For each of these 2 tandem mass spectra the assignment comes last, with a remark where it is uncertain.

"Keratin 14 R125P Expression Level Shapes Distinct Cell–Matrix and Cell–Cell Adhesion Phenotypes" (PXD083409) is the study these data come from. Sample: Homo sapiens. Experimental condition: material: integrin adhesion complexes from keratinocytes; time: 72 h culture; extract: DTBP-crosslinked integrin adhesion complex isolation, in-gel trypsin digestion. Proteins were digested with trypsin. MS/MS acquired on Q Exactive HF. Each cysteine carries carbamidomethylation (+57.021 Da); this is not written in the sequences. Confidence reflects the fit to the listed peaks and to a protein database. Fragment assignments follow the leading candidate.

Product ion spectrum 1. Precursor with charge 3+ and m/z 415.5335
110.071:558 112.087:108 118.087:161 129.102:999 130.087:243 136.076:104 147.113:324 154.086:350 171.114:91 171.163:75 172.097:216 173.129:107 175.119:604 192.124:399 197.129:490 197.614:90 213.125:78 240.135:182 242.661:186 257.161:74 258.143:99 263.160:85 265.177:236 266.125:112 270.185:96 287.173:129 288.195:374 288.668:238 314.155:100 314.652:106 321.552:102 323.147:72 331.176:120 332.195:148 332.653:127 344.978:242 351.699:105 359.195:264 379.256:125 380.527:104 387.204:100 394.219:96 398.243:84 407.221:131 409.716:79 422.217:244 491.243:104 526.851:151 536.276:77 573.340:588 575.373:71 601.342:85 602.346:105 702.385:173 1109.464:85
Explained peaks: no assignments
First choice: no peptide assigned

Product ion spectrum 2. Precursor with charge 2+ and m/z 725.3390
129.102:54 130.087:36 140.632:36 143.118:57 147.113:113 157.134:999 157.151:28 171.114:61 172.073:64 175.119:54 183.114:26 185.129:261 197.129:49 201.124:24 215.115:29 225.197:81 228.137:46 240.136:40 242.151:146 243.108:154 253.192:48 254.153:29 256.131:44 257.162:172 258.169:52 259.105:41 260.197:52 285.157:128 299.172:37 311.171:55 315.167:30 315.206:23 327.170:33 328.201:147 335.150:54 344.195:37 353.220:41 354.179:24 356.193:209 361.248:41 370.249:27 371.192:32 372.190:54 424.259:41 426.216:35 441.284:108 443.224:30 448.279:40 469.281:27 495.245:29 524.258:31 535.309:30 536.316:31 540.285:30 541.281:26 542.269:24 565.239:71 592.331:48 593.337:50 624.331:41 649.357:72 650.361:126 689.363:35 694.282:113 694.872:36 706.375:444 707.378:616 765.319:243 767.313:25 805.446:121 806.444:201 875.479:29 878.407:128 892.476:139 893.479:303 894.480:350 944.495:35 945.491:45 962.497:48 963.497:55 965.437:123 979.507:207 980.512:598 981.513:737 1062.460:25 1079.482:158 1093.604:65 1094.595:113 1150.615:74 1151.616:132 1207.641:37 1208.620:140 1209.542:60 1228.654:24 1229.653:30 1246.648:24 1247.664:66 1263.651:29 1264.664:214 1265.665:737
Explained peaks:
175.119 → y1+ +R
335.150 → y2+ +C
565.239 → y4+ +TE
694.282 → y5+ +E
765.319 → y6+ +A
878.407 → y7+ +L
965.437 → y8+ +S
1079.482 → y9+ +N
242.151 → b3+ +AGL
371.192 → b4+ +E
1062.460 → y9-NH3+
First choice: AGLENSLAETECR - 0.90
Monoisotopic mass: 1448.6566 Da
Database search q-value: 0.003